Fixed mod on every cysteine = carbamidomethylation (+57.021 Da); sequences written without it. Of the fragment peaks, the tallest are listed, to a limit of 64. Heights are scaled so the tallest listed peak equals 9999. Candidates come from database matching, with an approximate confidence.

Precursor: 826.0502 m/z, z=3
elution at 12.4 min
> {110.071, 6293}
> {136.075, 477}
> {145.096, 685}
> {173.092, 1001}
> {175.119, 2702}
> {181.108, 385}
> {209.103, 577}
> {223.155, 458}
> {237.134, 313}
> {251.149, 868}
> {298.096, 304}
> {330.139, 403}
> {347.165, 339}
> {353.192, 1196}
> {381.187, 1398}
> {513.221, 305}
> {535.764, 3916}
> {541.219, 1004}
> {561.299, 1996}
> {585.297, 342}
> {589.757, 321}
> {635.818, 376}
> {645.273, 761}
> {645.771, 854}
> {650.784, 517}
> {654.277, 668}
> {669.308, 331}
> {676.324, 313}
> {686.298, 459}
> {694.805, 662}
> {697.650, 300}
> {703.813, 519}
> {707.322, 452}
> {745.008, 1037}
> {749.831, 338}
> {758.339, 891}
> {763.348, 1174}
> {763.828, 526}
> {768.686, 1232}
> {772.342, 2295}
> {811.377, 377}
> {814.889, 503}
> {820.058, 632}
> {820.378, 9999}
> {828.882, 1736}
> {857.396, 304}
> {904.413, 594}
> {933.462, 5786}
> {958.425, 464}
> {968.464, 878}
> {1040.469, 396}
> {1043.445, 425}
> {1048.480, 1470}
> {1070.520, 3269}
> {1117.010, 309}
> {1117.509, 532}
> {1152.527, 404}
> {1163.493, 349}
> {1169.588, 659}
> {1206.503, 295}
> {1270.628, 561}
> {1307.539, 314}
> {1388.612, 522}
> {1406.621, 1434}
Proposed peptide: TAAHCKMNEYTVHLGSDTLGDR
Match confidence: secure
PTMs: only the fixed ones
Precursor mass error: +0.7 ppm
Intensity explained: 92%
Cleavages seen: 16 of 21
Source protein: Kallikrein-7 (KLK7, P49862)
Protein's organism: Homo sapiens
Observed mass: 2475.129 Da
Stretches of unproven order: T1-A2, M7-E9, T18-L19, G20-D21
Peaks accounted for:
> {110.071, 6293} imm H
> {136.075, 477} imm Y
> {145.096, 685} a2
> {173.092, 1001} b2
> {175.119, 2702} y1
> {181.108, 385} AH-CO internal
> {209.103, 577} AH internal
> {223.155, 458} HL-CO internal
> {237.134, 313} VH internal
> {251.149, 868} HL internal
> {298.096, 304} HC internal
> {330.139, 403} y3-NH3
> {347.165, 339} y3
> {353.192, 1196} a4
> {381.187, 1398} b4
> {513.221, 305} b9-H2O^2+
> {535.764, 3916} y10^2+
> {541.219, 1004} b5
> {561.299, 1996} y5
> {585.297, 342} y11^2+
> {589.757, 321} ?
> {635.818, 376} y12^2+
> {645.273, 761} b11-H2O^2+
> {645.771, 854} b11-NH3^2+
> {650.784, 517} ?
> {654.277, 668} b11^2+
> {669.308, 331} b6
> {676.324, 313} y6
> {686.298, 459} ?
> {694.805, 662} b12-H2O^2+
> {697.650, 300} ?
> {703.813, 519} b12^2+
> {707.322, 452} ?
> {745.008, 1037} y19^3+
> {749.831, 338} ?
> {758.339, 891} ?
> {763.348, 1174} y7
> {763.828, 526} b13-NH3^2+
> {768.686, 1232} y20^3+
> {772.342, 2295} b13^2+
> {811.377, 377} ?
> {814.889, 503} ?
> {820.058, 632} ?
> {820.378, 9999} y8
> {828.882, 1736} b14^2+
> {857.396, 304} b15^2+
> {904.413, 594} y16^2+
> {933.462, 5786} y9
> {958.425, 464} b17^2+
> {968.464, 878} y17^2+
> {1040.469, 396} ?
> {1043.445, 425} b9
> {1048.480, 1470} y18^2+
> {1070.520, 3269} y10
> {1117.010, 309} y19^2+
> {1117.509, 532} y19^2+ M+1
> {1152.527, 404} y20^2+
> {1163.493, 349} ?
> {1169.588, 659} y11
> {1206.503, 295} b10
> {1270.628, 561} y12
> {1307.539, 314} b11
> {1388.612, 522} b12-H2O
> {1406.621, 1434} b12

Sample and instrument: The sample is from Homo sapiens. Fragment ions were generated by HCD.